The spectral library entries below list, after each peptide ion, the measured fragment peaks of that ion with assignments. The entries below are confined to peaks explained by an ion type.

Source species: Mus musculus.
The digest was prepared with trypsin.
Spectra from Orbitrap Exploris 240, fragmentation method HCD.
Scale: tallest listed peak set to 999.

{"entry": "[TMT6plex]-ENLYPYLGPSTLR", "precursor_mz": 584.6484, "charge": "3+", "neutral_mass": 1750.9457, "x": [586.33, 136.07, 473.25, 749.39, 630.35, 558.34, 743.43, 1003.54, 233.12, 721.40, 573.33, 906.49, 175.12, 261.12, 359.21, 445.25, 613.32, 230.17, 1009.50, 476.27, 981.51, 556.30, 271.17, 846.44, 242.11, 287.17, 158.09, 288.20, 155.08, 612.34, 268.12, 389.24, 331.21, 726.40, 187.14, 985.53, 986.52, 112.09, 224.10, 286.13, 215.14, 372.22, 185.09, 374.20], "i": [999, 894, 596, 554, 517, 482, 365, 355, 280, 185, 184, 151, 133, 118, 94, 79, 78, 73, 57, 54, 49, 34, 33, 31, 30, 30, 28, 28, 28, 26, 24, 24, 23, 23, 23, 21, 19, 18, 16, 16, 16, 16, 16, 16], "assignment": ["b3", "immonium Y", "b2", "b4", "y6", "a3", "y7", "y9", "int(YP-CO)", "a4", "y5", "y8", "y1", "int(YP)", "b1", "a2", "y6-NH3", "tag ion", "b6", "y4", "a6", "y5-NH3", "y2-NH3", "b5", "int(GPS)", "y5 2+", "y1-NH3", "y2", "int(GP)", "y6-H2O", "int(PST-H2O)", "y3", "a1", "y7-NH3", "int(TL-CO)", "y9-H2O", "y9-NH3", "immonium R-NH3", "int(GPS-H2O)", "int(PST)", "int(TL)", "y7 2+", "int(PS)", "int(LYP)"]}
Est. probability: 99%

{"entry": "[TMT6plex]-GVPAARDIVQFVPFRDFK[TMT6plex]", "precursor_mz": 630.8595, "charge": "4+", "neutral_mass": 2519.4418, "x": [618.86, 692.39, 386.25, 230.17, 120.08, 554.83, 879.47, 523.33, 638.36, 1021.55, 448.75, 756.42, 554.34, 706.88, 741.92, 519.79, 376.27, 505.30, 666.70, 625.38, 870.97, 712.39, 358.26, 812.96, 870.47, 924.50, 511.28, 112.09, 975.53, 777.43, 391.24, 991.03, 642.86, 287.19, 1038.58, 569.33, 440.24], "i": [999, 594, 557, 540, 529, 509, 454, 451, 399, 396, 389, 365, 333, 319, 302, 267, 234, 216, 213, 205, 188, 167, 165, 155, 154, 133, 113, 109, 109, 103, 100, 99, 96, 95, 91, 86, 77], "assignment": ["b10 2+", "b11 2+", "b2", "tag ion", "immonium F", "b9 2+", "b7-NH3", "y2", "y3", "y6-NH3", "b7 2+", "y10 2+", "b4", "y9 2+", "b12 2+", "y6 2+", "y1", "b8 2+", "b16 3+", "b5", "y12 2+ M+1", "y16 3+", "a2", "y11 2+", "y12 2+", "y5-NH3", "y6-NH3 2+", "immonium R-NH3", "y14-NH3 2+", "y4-NH3", "b6 2+", "b16-NH3 2+", "y8 2+", "b1", "y6", "y7 2+", "b7-NH3 2+"]}
Est. probability: 99%